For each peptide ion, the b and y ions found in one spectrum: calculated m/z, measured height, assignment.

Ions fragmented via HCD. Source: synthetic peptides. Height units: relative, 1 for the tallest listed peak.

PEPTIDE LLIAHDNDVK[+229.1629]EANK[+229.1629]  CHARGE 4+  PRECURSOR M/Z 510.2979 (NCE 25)
227.175   0.17 [b2]
281.182   0.02 [y3^2]
376.276   0.17 [y1]
446.730   0.04 [b8^2]
450.264   0.07 [b10^3]
490.319   0.23 [y2]
493.279   0.10 [b11^3]
524.332   0.29 [y5^2]
543.298   0.17 [y10^3]
566.977   0.18 [y11^3]
573.866   0.04 [y6^2]
604.672   1.00 [y12^3]
642.367   0.40 [y13^3]
674.893   0.11 [b10^2]
688.401   0.04 [y8^2]
690.398   0.08 [y4]
739.414   0.08 [b11^2]
745.914   0.08 [y9^2]
774.933   0.03 [b12^2]
892.452   0.12 [b8]

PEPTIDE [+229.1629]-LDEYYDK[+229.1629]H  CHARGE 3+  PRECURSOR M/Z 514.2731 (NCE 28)
156.077   0.35 [y1]
257.171   0.23 [y2^2]
314.684   0.09 [y3^2]
343.254   0.02 [b1]
396.216   0.08 [y4^2]
458.281   0.11 [b2]
477.748   0.08 [y5^2]
513.335   0.14 [y2]
542.269   0.05 [y6^2]
587.324   0.31 [b3]
599.783   0.01 [y7^2]
628.362   0.18 [y3]
693.371   1.00 [b7^2]
750.387   0.34 [b4]
791.425   0.07 [y4]
913.450   0.06 [b5]
954.488   0.01 [y5]
1028.477   0.30 [b6]

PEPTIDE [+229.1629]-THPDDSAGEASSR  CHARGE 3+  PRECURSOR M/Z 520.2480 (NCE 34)
175.119   0.05 [y1]
234.642   0.06 [b2^2]
262.151   0.04 [y2]
331.218   0.24 [b1]
340.682   0.54 [b4^2]
349.183   0.10 [y3]
398.195   0.53 [b5^2]
420.220   0.29 [y4]
441.711   0.45 [b6^2]
468.277   1.00 [b2]
477.230   0.13 [b7^2]
505.741   0.12 [b8^2]
546.234   0.40 [y11^2]
549.263   0.12 [y5]
570.262   0.08 [b9^2]
605.781   0.03 [b10^2]
606.284   0.74 [y6]
677.321   0.34 [y7]
680.357   0.03 [b4]
764.353   0.29 [y8]
795.383   0.03 [b5]
879.380   0.33 [y9]
994.407   0.22 [y10]
1091.460   0.04 [y11]